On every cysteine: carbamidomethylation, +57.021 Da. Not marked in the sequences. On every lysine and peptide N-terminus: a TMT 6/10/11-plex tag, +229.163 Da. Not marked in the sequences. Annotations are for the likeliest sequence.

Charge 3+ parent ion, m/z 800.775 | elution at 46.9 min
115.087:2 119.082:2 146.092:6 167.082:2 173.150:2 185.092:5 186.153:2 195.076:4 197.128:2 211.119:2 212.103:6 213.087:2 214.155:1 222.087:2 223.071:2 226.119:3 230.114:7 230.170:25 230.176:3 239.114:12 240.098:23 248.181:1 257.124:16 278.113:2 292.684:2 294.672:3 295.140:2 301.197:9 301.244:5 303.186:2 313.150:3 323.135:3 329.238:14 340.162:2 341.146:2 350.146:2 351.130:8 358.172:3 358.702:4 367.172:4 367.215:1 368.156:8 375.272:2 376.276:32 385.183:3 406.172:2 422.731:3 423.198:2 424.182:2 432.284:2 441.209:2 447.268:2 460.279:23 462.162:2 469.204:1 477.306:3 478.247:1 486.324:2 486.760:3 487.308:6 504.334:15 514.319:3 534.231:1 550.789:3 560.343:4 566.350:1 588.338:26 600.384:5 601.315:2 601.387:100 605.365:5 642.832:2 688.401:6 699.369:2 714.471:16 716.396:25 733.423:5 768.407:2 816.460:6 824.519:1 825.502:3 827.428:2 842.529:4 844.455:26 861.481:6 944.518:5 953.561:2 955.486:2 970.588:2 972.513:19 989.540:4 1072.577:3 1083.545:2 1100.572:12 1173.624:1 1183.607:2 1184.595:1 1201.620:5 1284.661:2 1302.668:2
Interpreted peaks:
- y3+, 601.387
- y1+, 376.276
- b3+, 588.338
- b5+, 844.455
- b4+, 716.396
- cleaved tag, 230.170
- b2+, 460.279
- b6+, 972.513
- y4+, 714.471
- int QQ, 257.124
- y2+, 504.334
- b1+, 329.238
- b7+, 1100.572
- y3++, 301.197
- int QT, 230.114
- int QT-H2O, 212.103
- a5+, 816.460
- a4+, 688.401
- y2-NH3+, 487.308
- a1+, 301.244
- a6+, 944.518
- b8+, 1201.620
- y5+, 842.529
- a3+, 560.343
- int QQQ, 385.183
- y5-NH3+, 825.502
- a7+, 1072.577
- int QQT, 358.172
- int PQ, 226.119
- int QQT-H2O, 340.162
- b7-NH3+, 1083.545
- y3-NH3++, 292.684
- y6-NH3+, 953.561
- y6+, 970.588
- a2+, 432.284
- b9+, 1302.668
- b5-NH3+, 827.428
- b8-H2O+, 1183.607
- b4-NH3+, 699.369
- b6-NH3+, 955.486
- y2-H2O+, 486.324
- b9-H2O+, 1284.661
- b8-NH3+, 1184.595
- a8+, 1173.624
First choice: VMQQQQQTTQQQLPQK
Estimated confidence: 0.99
Molecular formula: C96[13C]8H176N28[15N]2O32S; Intensity explained: 71%; Bonds covered: 15 of 15; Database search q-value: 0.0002; Source protein: Splicing factor 3A subunit 1 (SF3A1, Q15459); Residues: 116-131; Organism: Homo sapiens; Neutral mass: 2399.303 Da

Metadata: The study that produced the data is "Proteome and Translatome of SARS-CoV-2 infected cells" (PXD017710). Sampled organism(s): Homo sapiens. Conditions of this sample: run type: fraction series; material: cells; fraction: 5. Enzyme used for proteolysis: trypsin. Recorded with HCD fragmentation (instrument: Q Exactive HF).